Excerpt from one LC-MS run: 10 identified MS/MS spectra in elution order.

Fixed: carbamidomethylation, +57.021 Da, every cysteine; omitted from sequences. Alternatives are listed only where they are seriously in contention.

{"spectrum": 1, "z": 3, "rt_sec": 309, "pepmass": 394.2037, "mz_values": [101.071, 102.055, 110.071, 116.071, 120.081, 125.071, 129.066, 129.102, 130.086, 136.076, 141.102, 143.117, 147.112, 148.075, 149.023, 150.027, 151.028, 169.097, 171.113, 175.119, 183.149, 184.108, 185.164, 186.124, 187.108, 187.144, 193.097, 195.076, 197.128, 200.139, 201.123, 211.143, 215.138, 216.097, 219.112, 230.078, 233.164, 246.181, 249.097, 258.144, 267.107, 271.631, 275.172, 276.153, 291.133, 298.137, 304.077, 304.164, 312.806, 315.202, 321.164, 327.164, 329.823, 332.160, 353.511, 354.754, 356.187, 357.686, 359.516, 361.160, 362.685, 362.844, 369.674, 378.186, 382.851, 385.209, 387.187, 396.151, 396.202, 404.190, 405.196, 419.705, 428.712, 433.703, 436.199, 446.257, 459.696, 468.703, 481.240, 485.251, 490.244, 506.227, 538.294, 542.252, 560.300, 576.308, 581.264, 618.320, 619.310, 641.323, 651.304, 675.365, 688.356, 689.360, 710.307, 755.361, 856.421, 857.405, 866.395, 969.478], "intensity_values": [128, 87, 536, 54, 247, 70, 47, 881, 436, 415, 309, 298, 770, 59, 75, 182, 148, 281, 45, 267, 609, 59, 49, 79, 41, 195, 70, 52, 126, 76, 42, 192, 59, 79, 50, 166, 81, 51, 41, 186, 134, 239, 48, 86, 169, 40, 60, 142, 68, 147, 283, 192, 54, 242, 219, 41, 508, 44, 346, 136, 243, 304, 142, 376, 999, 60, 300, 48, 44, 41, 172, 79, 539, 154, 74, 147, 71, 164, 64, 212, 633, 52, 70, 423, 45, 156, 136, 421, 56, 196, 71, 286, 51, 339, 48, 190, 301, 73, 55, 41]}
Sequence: NPITNVHEEK (very high, 99%)
Peak assignments: immonium E = 102.055 | immonium H = 110.071 | y1-H2O = 129.102 | y1-NH3 = 130.086 | y1 = 147.112 | a2 = 184.108 | b2-NH3 = 195.076 | y2-H2O = 258.144 | y4 2+ = 271.631 | y2 = 276.153 | y5 2+ = 321.164 | y9 3+ = 356.187 | y6-NH3 2+ = 369.674 | y6 2+ = 378.186 | y3-H2O = 387.187 | int HEE = 396.151 | y3 = 405.196 | y7-H2O 2+ = 419.705 | y7 2+ = 428.712 | y8 2+ = 485.251 | y4 = 542.252 | y5 = 641.323 | y6 = 755.361 | y7 = 856.421

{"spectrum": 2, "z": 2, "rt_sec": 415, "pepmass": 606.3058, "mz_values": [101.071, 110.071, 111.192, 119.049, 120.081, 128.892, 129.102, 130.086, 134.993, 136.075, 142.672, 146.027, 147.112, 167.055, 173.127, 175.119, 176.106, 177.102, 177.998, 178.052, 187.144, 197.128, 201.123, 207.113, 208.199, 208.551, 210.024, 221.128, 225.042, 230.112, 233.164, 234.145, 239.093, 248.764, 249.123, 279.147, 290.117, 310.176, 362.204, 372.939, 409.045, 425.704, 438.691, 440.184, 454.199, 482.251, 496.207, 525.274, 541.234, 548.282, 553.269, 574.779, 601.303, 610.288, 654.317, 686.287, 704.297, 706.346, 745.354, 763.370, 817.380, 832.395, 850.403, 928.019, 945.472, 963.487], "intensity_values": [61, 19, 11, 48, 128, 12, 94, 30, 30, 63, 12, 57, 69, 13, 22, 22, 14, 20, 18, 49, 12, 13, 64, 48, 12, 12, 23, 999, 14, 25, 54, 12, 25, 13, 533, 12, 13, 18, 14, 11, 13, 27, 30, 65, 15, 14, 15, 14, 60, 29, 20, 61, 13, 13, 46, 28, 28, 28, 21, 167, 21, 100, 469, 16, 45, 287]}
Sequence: TFISGSAHTYK (very high, 99%)
Peak assignments: immonium H = 110.071 | immonium F = 120.081 | y1-H2O = 129.102 | y1-NH3 = 130.086 | immonium Y = 136.075 | y1 = 147.112 | int IS-CO = 173.127 | int IS = 201.123 | a2 = 221.128 | b2 = 249.123 | y2 = 310.176 | b3 = 362.204 | y8 2+ = 425.704 | y9 2+ = 482.251 | y4 = 548.282 | y5-H2O = 601.303 | y6 = 706.346 | y7-H2O = 745.354 | y7 = 763.370 | y8-H2O = 832.395 | y8 = 850.403 | y9-H2O = 945.472 | y9 = 963.487

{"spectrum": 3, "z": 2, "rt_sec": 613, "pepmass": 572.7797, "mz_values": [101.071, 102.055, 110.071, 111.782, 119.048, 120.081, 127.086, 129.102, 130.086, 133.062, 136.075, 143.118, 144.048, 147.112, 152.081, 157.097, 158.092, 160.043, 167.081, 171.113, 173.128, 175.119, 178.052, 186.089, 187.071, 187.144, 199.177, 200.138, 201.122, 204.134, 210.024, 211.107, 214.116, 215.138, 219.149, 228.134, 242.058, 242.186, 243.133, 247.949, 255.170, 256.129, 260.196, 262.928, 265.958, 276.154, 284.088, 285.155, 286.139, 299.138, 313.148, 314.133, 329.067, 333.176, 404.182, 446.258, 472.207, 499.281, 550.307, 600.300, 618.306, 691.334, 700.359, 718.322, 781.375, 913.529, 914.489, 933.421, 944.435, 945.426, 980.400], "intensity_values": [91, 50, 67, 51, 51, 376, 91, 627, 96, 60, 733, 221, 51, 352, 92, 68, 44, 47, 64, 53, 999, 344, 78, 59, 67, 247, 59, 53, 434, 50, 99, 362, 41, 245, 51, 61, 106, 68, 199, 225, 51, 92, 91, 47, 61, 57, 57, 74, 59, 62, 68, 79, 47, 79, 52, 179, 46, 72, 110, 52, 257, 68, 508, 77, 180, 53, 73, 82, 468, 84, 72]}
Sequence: TVYYGDIGEK (very high, 99%)
Peak assignments: immonium E = 102.055 | y1-H2O = 129.102 | y1-NH3 = 130.086 | immonium Y = 136.075 | y1 = 147.112 | a2 = 173.128 | b2 = 201.122 | y2 = 276.154 | int GDI = 286.139 | y3 = 333.176 | y4 = 446.258 | y6-H2O = 600.300 | y6 = 618.306 | y7 = 781.375 | y8 = 944.435

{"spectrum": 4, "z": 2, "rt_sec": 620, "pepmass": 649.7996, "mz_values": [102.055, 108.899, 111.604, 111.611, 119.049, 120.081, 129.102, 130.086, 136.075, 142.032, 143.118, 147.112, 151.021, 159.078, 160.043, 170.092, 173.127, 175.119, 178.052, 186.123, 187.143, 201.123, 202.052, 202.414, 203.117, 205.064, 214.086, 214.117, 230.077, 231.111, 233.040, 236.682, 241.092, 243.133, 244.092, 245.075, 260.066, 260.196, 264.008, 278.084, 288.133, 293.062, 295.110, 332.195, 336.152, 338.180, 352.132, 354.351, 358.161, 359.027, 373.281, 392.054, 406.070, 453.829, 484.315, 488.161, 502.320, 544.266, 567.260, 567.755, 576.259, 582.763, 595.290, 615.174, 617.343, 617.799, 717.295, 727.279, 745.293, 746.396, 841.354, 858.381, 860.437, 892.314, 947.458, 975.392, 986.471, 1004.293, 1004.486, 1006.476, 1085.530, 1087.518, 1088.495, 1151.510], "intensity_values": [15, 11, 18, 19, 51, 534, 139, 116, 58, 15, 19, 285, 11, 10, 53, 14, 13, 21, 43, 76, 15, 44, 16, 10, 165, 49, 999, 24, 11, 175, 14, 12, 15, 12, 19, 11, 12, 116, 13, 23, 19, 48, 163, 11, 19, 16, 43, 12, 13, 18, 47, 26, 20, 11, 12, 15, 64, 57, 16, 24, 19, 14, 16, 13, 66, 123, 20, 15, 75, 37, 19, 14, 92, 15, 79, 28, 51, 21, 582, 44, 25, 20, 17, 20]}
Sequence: FM(+15.99)GSNEDELIK (very high, 99%)
Peak assignments: immonium E = 102.055 | immonium F = 120.081 | y1-H2O = 129.102 | y1-NH3 = 130.086 | y1 = 147.112 | int M(+15.99)G = 205.064 | b2-CH4SO = 231.111 | int EL = 243.133 | int NE = 244.092 | int ED = 245.075 | y2 = 260.196 | b3-CH4SO = 288.133 | b2 = 295.110 | b3 = 352.132 | int DEL = 358.161 | y3 = 373.281 | y4-H2O = 484.315 | int NEDE = 488.161 | y4 = 502.320 | y10-CH4SO 2+ = 544.266 | y10-H2O 2+ = 567.260 | y10-NH3 2+ = 567.755 | y10 2+ = 576.259 | y5 = 617.343 | p-CH4SO 2+ = 617.799 | y6 = 746.396 | y7 = 860.437 | y8 = 947.458 | y9-H2O = 986.471 | y9 = 1004.486 | y10-CH4SO = 1087.518 | y10 = 1151.510

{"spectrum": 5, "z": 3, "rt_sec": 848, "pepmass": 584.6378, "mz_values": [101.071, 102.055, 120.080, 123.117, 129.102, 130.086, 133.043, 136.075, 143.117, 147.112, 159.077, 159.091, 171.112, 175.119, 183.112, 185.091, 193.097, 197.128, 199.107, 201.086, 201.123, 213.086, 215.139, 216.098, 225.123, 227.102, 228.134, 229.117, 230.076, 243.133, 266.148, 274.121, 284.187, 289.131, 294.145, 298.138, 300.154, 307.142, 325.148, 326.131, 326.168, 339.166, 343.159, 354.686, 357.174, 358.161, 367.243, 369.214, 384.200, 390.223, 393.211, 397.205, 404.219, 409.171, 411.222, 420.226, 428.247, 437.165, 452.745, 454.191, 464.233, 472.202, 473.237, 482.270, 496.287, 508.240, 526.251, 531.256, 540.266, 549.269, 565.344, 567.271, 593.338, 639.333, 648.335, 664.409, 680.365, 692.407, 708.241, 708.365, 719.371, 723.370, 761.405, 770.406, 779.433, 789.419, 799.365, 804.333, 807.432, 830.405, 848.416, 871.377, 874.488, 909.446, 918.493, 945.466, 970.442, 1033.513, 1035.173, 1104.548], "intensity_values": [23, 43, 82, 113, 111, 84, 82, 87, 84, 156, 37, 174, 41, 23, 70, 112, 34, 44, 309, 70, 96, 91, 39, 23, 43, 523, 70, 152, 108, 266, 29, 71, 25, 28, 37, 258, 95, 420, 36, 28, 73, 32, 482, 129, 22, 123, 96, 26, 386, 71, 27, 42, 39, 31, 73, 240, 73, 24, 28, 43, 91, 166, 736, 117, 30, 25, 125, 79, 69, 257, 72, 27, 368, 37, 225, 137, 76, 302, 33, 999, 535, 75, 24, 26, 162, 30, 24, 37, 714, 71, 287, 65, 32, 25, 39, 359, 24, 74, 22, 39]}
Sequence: DPLRPEVPEAVEICK (very high, 99%)
Peak assignments: immonium E = 102.055 | y1-H2O = 129.102 | y1-NH3 = 130.086 | immonium C(cam) = 133.043 | int AV-CO = 143.117 | y1 = 147.112 | int AV = 171.112 | a2 = 185.091 | int VP = 197.128 | int PE-CO = 199.107 | int EA = 201.086 | int EV-CO = 201.123 | b2 = 213.086 | int EI-CO = 215.139 | int EI-H2O = 225.123 | int PE = 227.102 | int EV = 229.117 | int EI = 243.133 | int IC = 274.121 | y2-H2O = 289.131 | int PEA = 298.138 | int EAV = 300.154 | y2 = 307.142 | b3 = 326.168 | b6 2+ = 354.686 | int PLR = 367.243 | int VPEA = 397.205 | b7 2+ = 404.219 | y3 = 420.226 | b8 2+ = 452.745 | y8-H2O 2+ = 464.233 | y8 2+ = 473.237 | b4 = 482.270 | int LRPE = 496.287 | int PEAVE = 526.251 | y4-H2O = 531.256 | y4 = 549.269 | int PLRPE = 593.338 | int PEAVEI = 639.333 | y5 = 648.335 | a6 = 680.365 | int PLRPEV = 692.407 | b6 = 708.365 | y6 = 719.371 | y13-H2O 2+ = 761.405 | y13 2+ = 770.406 | a7 = 779.433 | b7-H2O = 789.419 | b7 = 807.432 | y7-H2O = 830.405 | y7 = 848.416 | y8 = 945.466

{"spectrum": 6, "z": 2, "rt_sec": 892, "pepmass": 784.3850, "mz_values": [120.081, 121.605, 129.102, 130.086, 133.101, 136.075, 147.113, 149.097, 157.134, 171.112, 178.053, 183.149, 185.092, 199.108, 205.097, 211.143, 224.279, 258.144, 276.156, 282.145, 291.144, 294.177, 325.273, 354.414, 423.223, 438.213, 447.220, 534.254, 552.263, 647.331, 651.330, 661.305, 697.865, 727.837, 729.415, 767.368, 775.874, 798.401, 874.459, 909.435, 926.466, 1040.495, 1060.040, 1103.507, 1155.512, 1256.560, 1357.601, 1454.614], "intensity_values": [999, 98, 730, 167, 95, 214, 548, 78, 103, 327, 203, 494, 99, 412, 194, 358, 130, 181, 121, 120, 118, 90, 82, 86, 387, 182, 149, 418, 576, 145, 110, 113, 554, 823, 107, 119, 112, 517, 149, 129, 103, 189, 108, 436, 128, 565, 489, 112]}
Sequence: LPTTDNQFVEFEK (very high, 99%)
Peak assignments: immonium F = 120.081 | y1-H2O = 129.102 | y1-NH3 = 130.086 | y1 = 147.113 | int PT-CO = 171.112 | a2 = 183.149 | int PT = 199.108 | b2 = 211.143 | y2-H2O = 258.144 | y2 = 276.156 | b3-H2O = 294.177 | y3 = 423.223 | y4-H2O = 534.254 | y4 = 552.263 | y5 = 651.330 | y12 2+ = 727.837 | p-NH3 2+ = 775.874 | y6 = 798.401 | y7-NH3 = 909.435 | y7 = 926.466 | y8 = 1040.495 | y9 = 1155.512 | y10 = 1256.560 | y11 = 1357.601

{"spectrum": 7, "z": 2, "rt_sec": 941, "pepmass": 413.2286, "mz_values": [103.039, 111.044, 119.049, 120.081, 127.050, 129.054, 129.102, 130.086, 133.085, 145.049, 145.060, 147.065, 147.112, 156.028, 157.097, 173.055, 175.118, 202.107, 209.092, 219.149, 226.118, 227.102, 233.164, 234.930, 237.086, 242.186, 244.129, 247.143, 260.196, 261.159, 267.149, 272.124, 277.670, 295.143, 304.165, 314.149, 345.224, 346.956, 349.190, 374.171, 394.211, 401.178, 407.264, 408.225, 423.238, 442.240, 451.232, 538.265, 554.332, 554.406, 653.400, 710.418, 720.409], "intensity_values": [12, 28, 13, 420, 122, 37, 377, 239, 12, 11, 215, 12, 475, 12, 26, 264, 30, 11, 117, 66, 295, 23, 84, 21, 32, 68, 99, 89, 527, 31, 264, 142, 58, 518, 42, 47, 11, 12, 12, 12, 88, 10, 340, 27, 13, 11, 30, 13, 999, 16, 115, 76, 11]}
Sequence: DGVFFIK (very high, 99%)
Peak assignments: immonium F = 120.081 | y1-H2O = 129.102 | y1-NH3 = 130.086 | a2 = 145.060 | y1 = 147.112 | int GV = 157.097 | b2 = 173.055 | int VF-CO = 219.149 | int FI-CO = 233.164 | y2-H2O = 242.186 | a3 = 244.129 | int VF = 247.143 | y2 = 260.196 | int FI = 261.159 | int FF-CO = 267.149 | b3 = 272.124 | y4 2+ = 277.670 | int FF = 295.143 | int GVF = 304.165 | int VFF = 394.211 | b4-H2O = 401.178 | y3 = 407.264 | int FFI = 408.225 | int GVFF = 451.232 | y4 = 554.332 | y5 = 653.400 | y6 = 710.418

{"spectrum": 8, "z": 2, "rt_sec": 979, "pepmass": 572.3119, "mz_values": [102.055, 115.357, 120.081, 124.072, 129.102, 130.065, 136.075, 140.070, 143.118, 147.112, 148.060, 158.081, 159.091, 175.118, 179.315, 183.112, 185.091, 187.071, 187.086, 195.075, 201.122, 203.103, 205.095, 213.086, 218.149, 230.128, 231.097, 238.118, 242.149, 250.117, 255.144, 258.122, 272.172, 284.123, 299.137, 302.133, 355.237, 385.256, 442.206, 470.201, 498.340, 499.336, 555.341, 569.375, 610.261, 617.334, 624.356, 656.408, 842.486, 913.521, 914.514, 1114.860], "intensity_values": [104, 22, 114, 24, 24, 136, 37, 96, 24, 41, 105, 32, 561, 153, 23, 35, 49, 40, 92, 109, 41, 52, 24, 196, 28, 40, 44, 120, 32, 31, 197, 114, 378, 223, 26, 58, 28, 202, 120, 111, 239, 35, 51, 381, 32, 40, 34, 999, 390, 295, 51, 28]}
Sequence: ETAWSAIIPR (very high, 99%)
Peak assignments: a1 = 102.055 | immonium W = 159.091 | y1 = 175.118 | a2 = 203.103 | b2-H2O = 213.086 | int AW-CO = 230.128 | b2 = 231.097 | y2-NH3 = 255.144 | int AW = 258.122 | y2 = 272.172 | b3-H2O = 284.123 | b3 = 302.133 | y3 = 385.256 | b4-H2O = 470.201 | y4 = 498.340 | y5 = 569.375 | y6 = 656.408 | y7 = 842.486 | y8 = 913.521

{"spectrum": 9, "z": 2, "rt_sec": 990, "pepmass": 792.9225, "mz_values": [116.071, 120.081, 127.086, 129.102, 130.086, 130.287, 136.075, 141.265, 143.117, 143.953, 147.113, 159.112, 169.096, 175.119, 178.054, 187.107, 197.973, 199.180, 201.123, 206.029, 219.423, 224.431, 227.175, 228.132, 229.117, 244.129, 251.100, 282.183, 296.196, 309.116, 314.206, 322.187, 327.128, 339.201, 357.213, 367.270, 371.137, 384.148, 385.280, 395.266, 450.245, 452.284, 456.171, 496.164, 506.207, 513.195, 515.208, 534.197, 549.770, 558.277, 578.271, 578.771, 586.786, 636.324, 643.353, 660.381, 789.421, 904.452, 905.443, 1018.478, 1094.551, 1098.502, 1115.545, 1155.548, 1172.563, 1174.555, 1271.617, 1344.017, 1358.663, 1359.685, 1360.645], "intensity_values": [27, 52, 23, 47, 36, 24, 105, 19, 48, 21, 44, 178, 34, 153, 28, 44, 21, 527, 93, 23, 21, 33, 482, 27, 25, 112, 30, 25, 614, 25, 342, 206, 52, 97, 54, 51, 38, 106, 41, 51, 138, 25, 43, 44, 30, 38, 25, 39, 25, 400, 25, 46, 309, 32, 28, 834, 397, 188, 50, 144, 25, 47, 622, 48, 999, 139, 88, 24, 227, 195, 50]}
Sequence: LLSVGPNDEPLQFR (very high, 99%)
Peak assignments: immonium F = 120.081 | int SV-CO = 159.112 | int SV-H2O = 169.096 | y1 = 175.119 | int SV = 187.107 | a2 = 199.180 | int LS = 201.123 | b2 = 227.175 | int SVG = 244.129 | b3-H2O = 296.196 | b3 = 314.206 | y2 = 322.187 | int PND = 327.128 | int PLQ = 339.201 | int LSVG = 357.213 | int GPND = 384.148 | b4-H2O = 395.266 | y3 = 450.245 | b5-H2O = 452.284 | int PNDE = 456.171 | y9-NH3 2+ = 549.770 | y9 2+ = 558.277 | y10-NH3 2+ = 578.271 | y10 2+ = 586.786 | y11 2+ = 636.324 | y5-NH3 = 643.353 | y5 = 660.381 | y6 = 789.421 | y7 = 904.452 | y9 = 1115.545 | y10-NH3 = 1155.548 | y10 = 1172.563 | y12 = 1358.663

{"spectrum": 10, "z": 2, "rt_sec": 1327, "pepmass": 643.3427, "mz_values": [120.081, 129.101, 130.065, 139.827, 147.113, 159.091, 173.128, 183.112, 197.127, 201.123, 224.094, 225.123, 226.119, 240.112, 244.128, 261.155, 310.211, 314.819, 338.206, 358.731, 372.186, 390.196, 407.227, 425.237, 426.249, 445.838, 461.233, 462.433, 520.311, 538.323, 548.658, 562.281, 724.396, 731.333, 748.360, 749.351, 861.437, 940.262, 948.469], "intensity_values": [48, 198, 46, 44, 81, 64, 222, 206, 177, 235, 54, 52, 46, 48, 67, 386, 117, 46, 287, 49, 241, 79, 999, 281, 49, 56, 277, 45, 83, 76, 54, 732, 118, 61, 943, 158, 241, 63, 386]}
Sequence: (-17.03)-QLISLWTAENK (very high, 99%)
Peak assignments: y1-H2O = 129.101 | y1 = 147.113 | immonium W = 159.091 | int IS-CO = 173.128 | int IS-H2O = 183.112 | a2 = 197.127 | int IS = 201.123 | b2 = 225.123 | y2-NH3 = 244.128 | y2 = 261.155 | a3 = 310.211 | b3 = 338.206 | y3-H2O = 372.186 | y3 = 390.196 | b4-H2O = 407.227 | b4 = 425.237 | y4 = 461.233 | b5-H2O = 520.311 | b5 = 538.323 | y5 = 562.281 | b6 = 724.396 | y6-NH3 = 731.333 | y6 = 748.360 | y7 = 861.437 | y8 = 948.469

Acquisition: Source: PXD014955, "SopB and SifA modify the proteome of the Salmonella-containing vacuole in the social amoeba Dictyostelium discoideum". The study's record names Dictyostelium discoideum and Salmonella enterica subsp. enterica serovar Typhimurium str. 14028S. The sample: fraction: gel slice 1. Cleaved with trypsin. The spectra come from Q Exactive, and fragmentation was by HCD.